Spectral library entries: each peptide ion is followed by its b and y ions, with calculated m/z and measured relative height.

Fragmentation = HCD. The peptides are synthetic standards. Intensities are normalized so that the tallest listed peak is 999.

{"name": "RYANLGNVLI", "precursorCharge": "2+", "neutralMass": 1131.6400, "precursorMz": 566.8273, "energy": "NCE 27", "data": [[132.1019, 70, "y1"], [245.1860, 280, "y2"], [309.6715, 30, "b5^2"], [338.1823, 60, "b6^2"], [391.2088, 10, "b3"], [395.2037, 170, "b7^2"], [444.7379, 370, "b8^2"], [501.2800, 10, "b9^2"], [505.2518, 50, "b4"], [618.3358, 90, "b5"], [675.3573, 80, "b6"], [789.4002, 779, "b7"], [888.4686, 999, "b8"], [1001.5527, 170, "b9"]]}

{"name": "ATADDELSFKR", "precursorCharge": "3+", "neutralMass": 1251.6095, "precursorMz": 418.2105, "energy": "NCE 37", "data": [[173.0921, 240, "b2"], [175.1190, 480, "y1"], [225.6448, 10, "y3^2"], [269.1608, 50, "y4^2"], [303.2139, 140, "y2"], [325.7029, 60, "y5^2"], [390.2242, 30, "y6^2"], [447.7376, 60, "y7^2"], [450.2823, 210, "y3"], [505.2511, 50, "y8^2"], [537.3143, 999, "y4"], [540.7697, 20, "y9^2"], [650.3984, 619, "y5"], [779.4410, 310, "y6"], [894.4680, 290, "y7"], [1009.4949, 240, "y8"], [1080.5320, 30, "y9"]]}

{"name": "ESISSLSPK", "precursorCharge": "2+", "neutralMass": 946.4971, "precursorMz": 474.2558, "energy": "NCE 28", "data": [[147.1128, 80, "y1"], [217.0819, 849, "b2"], [244.1656, 400, "y2"], [330.1660, 30, "b3"], [331.1976, 190, "y3"], [366.2185, 30, "y7^2"], [444.2816, 60, "y4"], [531.3137, 160, "y5"], [618.3457, 999, "y6"], [731.4298, 989, "y7"]]}

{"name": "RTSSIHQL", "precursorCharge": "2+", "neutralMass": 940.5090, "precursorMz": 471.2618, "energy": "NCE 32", "data": [[132.1019, 60, "y1"], [260.1605, 120, "y2"], [341.6852, 470, "b6^2"], [397.2194, 110, "y3"], [405.7145, 509, "b7^2"], [432.2201, 150, "b4"], [545.3042, 999, "b5"], [682.3631, 939, "b6"], [785.4152, 20, "y7"]]}

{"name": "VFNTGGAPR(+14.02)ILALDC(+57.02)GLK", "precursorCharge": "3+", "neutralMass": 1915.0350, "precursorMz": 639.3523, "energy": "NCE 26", "data": [[247.1441, 170, "b2"], [361.1870, 50, "b3"], [462.2347, 30, "b4"], [477.2490, 50, "y4"], [635.3710, 50, "y11^2"], [670.8896, 20, "y12^2"], [699.4003, 110, "y13^2"], [727.9110, 420, "y14^2"], [776.3971, 10, "y7"], [778.4349, 350, "y15^2"], [835.4564, 999, "y16^2"], [908.9905, 160, "y17^2"], [914.4843, 20, "b9"]]}

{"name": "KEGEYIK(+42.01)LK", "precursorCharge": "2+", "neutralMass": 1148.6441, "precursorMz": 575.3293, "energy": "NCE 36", "data": [[147.1128, 458, "y1"], [258.1448, 167, "b2"], [260.1969, 354, "y2"], [315.1663, 21, "b3"], [430.3024, 957, "y3"], [444.2089, 62, "b4"], [511.2819, 42, "y8^2"], [543.3865, 312, "y4"], [607.2722, 125, "b5"], [706.4498, 395, "y5"], [720.3563, 333, "b6"], [835.4924, 83, "y6"], [890.4618, 229, "b7"], [892.5139, 999, "y7"], [1003.5459, 229, "b8"], [1021.5565, 729, "y8"]]}

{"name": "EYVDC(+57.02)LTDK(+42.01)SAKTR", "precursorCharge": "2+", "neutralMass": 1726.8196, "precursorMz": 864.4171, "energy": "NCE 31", "data": [[175.1190, 80, "y1"], [276.1666, 200, "y2"], [293.1132, 509, "b2"], [404.2616, 70, "y3"], [475.2987, 140, "y4"], [531.3011, 50, "y9^2"], [562.3307, 250, "y5"], [611.3165, 280, "y10^2"], [668.8299, 250, "y11^2"], [718.3641, 310, "y12^2"], [732.4363, 480, "y6"], [847.4632, 390, "y7"], [948.5109, 999, "y8"], [1061.5950, 440, "y9"], [1221.6256, 350, "y10"], [1336.6526, 719, "y11"], [1435.7209, 160, "y12"]]}

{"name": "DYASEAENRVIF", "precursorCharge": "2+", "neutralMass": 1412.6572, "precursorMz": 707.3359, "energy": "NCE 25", "data": [[166.0863, 240, "y1"], [279.0975, 609, "b2"], [279.1703, 390, "y2"], [350.1347, 390, "b3"], [378.2387, 10, "y3"], [437.1667, 110, "b4"], [518.7202, 999, "b9^2"], [532.7722, 20, "y9^2"], [534.3398, 50, "y4"], [566.2093, 60, "b5"], [568.2543, 310, "b10^2"], [624.7964, 110, "b11^2"], [637.2464, 60, "b6"], [648.3828, 140, "y5"], [766.2890, 30, "b7"], [777.4254, 210, "y6"], [848.4625, 380, "y7"], [977.5051, 180, "y8"], [1036.4330, 170, "b9"], [1064.5371, 350, "y9"], [1135.5015, 629, "b10"], [1248.5854, 100, "b11"]]}